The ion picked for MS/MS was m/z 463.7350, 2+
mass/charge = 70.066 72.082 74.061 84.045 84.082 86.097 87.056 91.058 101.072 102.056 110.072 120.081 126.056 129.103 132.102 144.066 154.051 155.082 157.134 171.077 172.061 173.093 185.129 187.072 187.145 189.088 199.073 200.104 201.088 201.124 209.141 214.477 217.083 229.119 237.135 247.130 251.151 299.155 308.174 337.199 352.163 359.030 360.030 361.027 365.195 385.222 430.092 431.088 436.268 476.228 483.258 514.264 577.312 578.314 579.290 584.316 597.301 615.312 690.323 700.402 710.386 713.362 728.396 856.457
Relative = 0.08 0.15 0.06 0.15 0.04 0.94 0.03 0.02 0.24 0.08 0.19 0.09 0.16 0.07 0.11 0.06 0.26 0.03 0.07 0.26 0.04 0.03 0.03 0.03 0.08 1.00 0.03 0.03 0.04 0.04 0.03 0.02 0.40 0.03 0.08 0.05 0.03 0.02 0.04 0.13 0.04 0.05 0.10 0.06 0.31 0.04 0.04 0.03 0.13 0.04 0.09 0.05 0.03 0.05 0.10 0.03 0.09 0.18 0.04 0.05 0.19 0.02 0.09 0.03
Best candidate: SEGGLHVDL
Estimated confidence: secure
Close rivals: none
Modified residues: none | Theoretical neutral mass: 925.4505 Da | Precursor mass error: +5.3 ppm | Share of listed intensity explained: 55% | Bond coverage: 4 of 8 | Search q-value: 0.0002 | Order not shown by the fragments: S1-E2, G3-L5, H6-V7
Peak assignments: 132.102: y1, 247.130: y2, 483.258: y4, 710.386: y7, 217.083: b2, 229.119: y2-H2O, 199.073: b2-H2O, 189.088: a2, 187.072: internal-EG, 209.141: internal-HV-CO, 237.135: internal-HV, 251.151: internal-LH, 308.174: internal-GLH, 352.163: internal-HVD, 365.195: internal-GGLH, 72.082: immonium V, 84.045: immonium E-H2O, 86.097: immonium L/I, 102.056: immonium E, 110.072: immonium H

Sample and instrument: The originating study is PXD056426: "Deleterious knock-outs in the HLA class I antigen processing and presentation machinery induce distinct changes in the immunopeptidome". Source species: Homo sapiens. Experimental condition: strain: HAP1; material: cultured cells; extract: HLA class I immunopeptides (W6/32 immunoprecipitation). Enzyme field: none; sample not digested. Spectra were recorded on Q Exactive HF using HCD fragmentation.